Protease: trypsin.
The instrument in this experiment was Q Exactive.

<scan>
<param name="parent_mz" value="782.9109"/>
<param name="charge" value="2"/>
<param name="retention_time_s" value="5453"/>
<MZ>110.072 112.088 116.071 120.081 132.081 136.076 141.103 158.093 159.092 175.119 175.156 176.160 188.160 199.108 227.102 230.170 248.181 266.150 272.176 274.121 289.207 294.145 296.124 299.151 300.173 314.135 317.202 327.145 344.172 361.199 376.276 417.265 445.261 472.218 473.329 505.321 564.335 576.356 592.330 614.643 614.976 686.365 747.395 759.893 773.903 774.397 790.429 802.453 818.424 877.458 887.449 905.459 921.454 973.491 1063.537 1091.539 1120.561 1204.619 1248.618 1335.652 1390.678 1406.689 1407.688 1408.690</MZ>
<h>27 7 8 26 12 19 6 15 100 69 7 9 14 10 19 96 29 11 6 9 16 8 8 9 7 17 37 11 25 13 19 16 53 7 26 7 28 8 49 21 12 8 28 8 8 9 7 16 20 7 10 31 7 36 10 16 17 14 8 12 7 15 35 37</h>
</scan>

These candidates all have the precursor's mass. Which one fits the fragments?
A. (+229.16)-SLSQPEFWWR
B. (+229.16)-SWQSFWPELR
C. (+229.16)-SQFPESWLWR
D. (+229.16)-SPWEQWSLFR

It is C, (+229.16)-SQFPESWLWR.

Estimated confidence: 99%
Assigned peaks: 175.12: y1, 361.20: y2, 747.40: y5, 973.49: y7, 1120.56: y8, 1248.62: y9, 317.20: b1, 445.26: b2, 592.33: b3, 818.42: b5, 905.46: b6, 1091.54: b7, 1204.62: b8, 158.09: y1-NH3, 344.17: y2-NH3, 887.45: b6-H2O, 289.21: a1, 417.27: a2, 564.34: a3, 790.43: a5, 877.46: a6, 1063.54: a7, 773.90: precursor-H2O²⁺, 774.40: precursor-NH3²⁺, 199.11: internal PE-CO, 227.10: internal PE, 272.18: internal WL-CO, 274.12: internal SW, 296.12: internal PES-H2O, 300.17: internal WL, 314.14: internal PES, 112.09: R-NH3 immonium, 120.08: F immonium, 159.09: W immonium, 230.17: tag ion